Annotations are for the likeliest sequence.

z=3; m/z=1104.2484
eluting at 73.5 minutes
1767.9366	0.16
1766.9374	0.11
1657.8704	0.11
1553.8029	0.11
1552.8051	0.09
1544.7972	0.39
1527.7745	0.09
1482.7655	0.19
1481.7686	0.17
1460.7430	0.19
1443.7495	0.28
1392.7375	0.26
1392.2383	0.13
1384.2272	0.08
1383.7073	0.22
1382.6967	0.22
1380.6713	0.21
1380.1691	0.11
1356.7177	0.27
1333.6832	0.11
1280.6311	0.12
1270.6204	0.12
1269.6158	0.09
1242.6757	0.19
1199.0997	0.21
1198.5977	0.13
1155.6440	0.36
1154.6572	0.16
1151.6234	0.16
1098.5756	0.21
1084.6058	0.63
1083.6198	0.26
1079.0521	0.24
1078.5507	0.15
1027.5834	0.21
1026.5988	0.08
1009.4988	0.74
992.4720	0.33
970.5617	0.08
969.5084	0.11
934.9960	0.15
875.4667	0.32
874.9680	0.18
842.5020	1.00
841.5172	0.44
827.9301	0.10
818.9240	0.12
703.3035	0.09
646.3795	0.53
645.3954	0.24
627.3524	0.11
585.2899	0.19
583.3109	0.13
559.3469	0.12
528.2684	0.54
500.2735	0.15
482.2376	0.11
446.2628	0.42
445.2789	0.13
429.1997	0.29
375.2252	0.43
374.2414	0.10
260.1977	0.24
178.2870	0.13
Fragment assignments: 260.1977 -> y2 +LK, 375.2252 -> y3 +N[+0.9840], 446.2628 -> y4 +A, 559.3469 -> y5 +L, 646.3795 -> y6 +S, 842.5020 -> y8 +PV, 970.5617 -> y9 +Q, 1027.5834 -> y10 +G, 1084.6058 -> y11 +G, 1155.6440 -> y12 +A, 1242.6757 -> y13 +S, 1356.7177 -> y14 +N, 1443.7495 -> y15 +S, 1544.7972 -> y16 +T, 1657.8704 -> y17 +I, 1151.6234 -> y23++, 1392.2383 -> y28++, 429.1997 -> b4, 528.2684 -> b5 +V, 585.2899 -> b6 +G, 1009.4988 -> b10, 1269.6158 -> b12 +PY, 1382.6967 -> b13 +I, 1481.7686 -> b14 +V, 1552.8051 -> b15 +A, 1766.9374 -> b17 +TI, 1527.7745 -> y16-NH3, 992.4720 -> b10-NH3, 500.2735 -> a5, 1098.5756 -> precursor-NH3+++, 583.3109 -> int PVSLAN[+0.9840], 1270.6204 -> b12 13C, 1383.7073 -> b13 13C, 1392.7375 -> y28++ 13C, 1482.7655 -> b14 13C, 1553.8029 -> b15 13C, 1767.9366 -> b17 13C
Plausible peptides:
1) GIEEVGPNNVPYIVATITSNSAGGQPVSLAN[+0.9840]LK | 0.98
Mods: deamidation on N31; Monoisotopic mass: 3309.7093 Da; Cleavages seen: 23 of 32; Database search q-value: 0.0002; From protein: Tryptophanase (tnaA, Q8XB34); Species: Escherichia coli; Residues the ladder does not order: G1-E4, P7-V10, P11-Y12, P26-V27, L32-K33

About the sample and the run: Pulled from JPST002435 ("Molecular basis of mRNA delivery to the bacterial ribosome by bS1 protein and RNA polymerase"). Material from Escherichia coli was analysed. The sample: fraction: peptide SEC fraction 6. Enzyme used for proteolysis: trypsin. Acquisition: HCD on Orbitrap Fusion Lumos.